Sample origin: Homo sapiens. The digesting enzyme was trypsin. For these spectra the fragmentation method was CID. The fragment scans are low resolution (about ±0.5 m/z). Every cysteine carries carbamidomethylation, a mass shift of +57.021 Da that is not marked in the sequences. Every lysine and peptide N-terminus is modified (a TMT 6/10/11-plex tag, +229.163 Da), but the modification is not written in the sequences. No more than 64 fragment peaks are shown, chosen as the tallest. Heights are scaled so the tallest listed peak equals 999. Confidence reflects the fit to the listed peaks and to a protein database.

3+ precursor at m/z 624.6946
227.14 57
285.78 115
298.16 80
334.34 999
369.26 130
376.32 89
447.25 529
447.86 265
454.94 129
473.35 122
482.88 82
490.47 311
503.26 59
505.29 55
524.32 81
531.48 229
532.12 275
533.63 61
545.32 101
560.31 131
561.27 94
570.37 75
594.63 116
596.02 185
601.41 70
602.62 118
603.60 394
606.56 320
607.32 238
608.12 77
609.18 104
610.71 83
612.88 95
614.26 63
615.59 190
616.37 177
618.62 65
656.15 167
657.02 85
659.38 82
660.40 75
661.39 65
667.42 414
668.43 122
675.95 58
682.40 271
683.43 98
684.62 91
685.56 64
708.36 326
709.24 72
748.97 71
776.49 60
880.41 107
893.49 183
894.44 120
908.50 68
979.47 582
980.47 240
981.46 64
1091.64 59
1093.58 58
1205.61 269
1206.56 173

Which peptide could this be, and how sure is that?
1. GGVAPAPEAPEPPPK - confident

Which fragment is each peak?
334.34  y4^2
979.47  b9
447.25  y6^2
667.42  y4
603.60  b11^2
490.47  b9^2
682.40  b6
1205.61  b11
980.47  b9 M+1
596.02  y9^2
893.49  y6
1206.56  b11 M+1
454.94  b8^2
668.43  y4 M+1
473.35  y2
894.44  y6 M+1
285.78  y3^2
683.43  b6 M+1
376.32  y1
482.88  y7^2
570.37  y3
748.97  b14^2
908.50  b8
1093.58  y8

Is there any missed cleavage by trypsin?
It has none.

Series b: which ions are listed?
b6, b8, b9, b11 and b14.

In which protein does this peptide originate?
Disks large-associated protein 4 (DLGAP4, Q9Y2H0), residues 624 to 638.